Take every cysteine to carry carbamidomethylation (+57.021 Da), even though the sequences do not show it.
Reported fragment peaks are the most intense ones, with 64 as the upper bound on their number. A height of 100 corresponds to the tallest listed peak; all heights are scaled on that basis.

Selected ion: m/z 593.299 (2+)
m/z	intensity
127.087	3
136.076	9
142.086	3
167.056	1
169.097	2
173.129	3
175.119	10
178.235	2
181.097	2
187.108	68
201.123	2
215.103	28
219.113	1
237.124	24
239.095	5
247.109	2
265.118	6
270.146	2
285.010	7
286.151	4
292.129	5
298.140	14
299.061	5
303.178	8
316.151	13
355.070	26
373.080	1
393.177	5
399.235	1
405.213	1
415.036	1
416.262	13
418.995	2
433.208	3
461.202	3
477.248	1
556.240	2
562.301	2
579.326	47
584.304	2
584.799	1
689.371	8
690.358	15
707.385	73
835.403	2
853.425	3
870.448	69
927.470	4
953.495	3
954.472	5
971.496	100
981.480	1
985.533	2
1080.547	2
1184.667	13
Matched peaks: 175.119 is y(1) +R, 303.178 is y(2) +Q, 416.262 is y(3) +L, 579.326 is y(4) +Y, 707.385 is y(5) +Q, 870.448 is y(6) +Y, 971.496 is y(7) +T, 215.103 is b(2) +DV, 316.151 is b(3) +T, 286.151 is y(2)-NH3, 399.235 is y(3)-NH3, 562.301 is y(4)-NH3, 690.358 is y(5)-NH3, 853.425 is y(6)-NH3, 954.472 is y(7)-NH3, 477.248 is y(7)-H2O 2+, 298.140 is b(3)-H2O, 461.202 is b(4)-H2O, 187.108 is a(2), 173.129 is internal VT-CO, 201.123 is internal VT, 237.124 is internal TY-CO, 247.109 is internal TY-H2O, 265.118 is internal TY, 292.129 is internal YQ, 393.177 is internal TYQ, 405.213 is internal QYL, 556.240 is internal TYQY, 136.076 is imm Y
Peptide call: DVTYQYLQR (prob. 99%)
PTMs: none
Formula: C53H80N14O17
Matched intensity: 84%
Bond coverage: 7 of 8
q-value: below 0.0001
Measured neutral mass: 1184.583 Da
Order not fixed by the main ion series: D1-V2

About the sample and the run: The study's record names Spodoptera frugiperda and Trichoplusia ni. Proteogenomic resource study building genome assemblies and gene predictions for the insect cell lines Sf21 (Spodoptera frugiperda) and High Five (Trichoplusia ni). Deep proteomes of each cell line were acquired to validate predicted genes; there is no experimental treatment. Sample details: strain: High Five; material: cells; extract: tryptic peptides, high pH reversed-phase prefractionated; method: MaxQuant Andromeda peak list, HCD FTMS. Peptides were generated by digestion with trypsin. Note that fragments of known charge are reported as if singly charged.